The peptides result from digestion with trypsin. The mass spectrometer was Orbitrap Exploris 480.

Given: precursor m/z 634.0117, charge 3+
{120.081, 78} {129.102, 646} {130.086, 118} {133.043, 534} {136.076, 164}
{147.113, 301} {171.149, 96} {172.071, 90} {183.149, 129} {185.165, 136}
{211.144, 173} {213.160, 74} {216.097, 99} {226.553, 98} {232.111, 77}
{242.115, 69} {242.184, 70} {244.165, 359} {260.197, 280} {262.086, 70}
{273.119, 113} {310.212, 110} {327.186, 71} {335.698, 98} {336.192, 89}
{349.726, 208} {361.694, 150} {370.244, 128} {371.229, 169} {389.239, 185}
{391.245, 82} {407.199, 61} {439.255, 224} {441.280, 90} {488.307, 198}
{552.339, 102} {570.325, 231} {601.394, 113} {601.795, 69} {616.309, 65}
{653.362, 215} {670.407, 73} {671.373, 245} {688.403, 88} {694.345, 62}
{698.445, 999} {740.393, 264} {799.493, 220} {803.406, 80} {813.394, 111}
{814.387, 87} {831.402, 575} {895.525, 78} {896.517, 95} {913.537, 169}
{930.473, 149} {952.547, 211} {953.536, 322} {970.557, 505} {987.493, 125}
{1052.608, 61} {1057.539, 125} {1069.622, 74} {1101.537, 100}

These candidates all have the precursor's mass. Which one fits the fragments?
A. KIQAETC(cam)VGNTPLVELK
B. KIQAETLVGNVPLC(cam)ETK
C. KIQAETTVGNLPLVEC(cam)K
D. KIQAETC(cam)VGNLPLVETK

A
Tally of matched b and y ions: 22 for A, 7 for B, 7 for C and 15 for D.

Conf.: 99%
Assignments:
y1-H2O	129.10
y1-NH3	130.09
imm C(cam)	133.04
y1	147.11
int(GN)	172.07
int(PL-CO)	183.15
int(LV-CO)	185.17
int(PL)	211.14
int(LV)	213.16
int(NT)	216.10
b2	242.18
y2	260.20
int(TC(cam))	262.09
int(GNT)	273.12
int(PLV)	310.21
b6-H2O^2	327.19
b6^2	336.19
y6^2	349.73
b3	370.24
y3-H2O	371.23
y3	389.24
y7-H2O^2	391.25
b7-H2O^2	407.20
int(PLVE)	439.26
b4	441.28
y4	488.31
int(PLVEL)	552.34
b5	570.33
y5	601.39
b11^2	601.80
b6-H2O	653.36
b6	671.37
y6	698.45
y7	799.49
a7	803.41
b7-H2O	813.39
b7	831.40
y8-H2O	895.53
y8	913.54
b8	930.47
y9-H2O	952.55
y9-NH3	953.54
y9	970.56
b9	987.49
y10	1069.62
b10	1101.54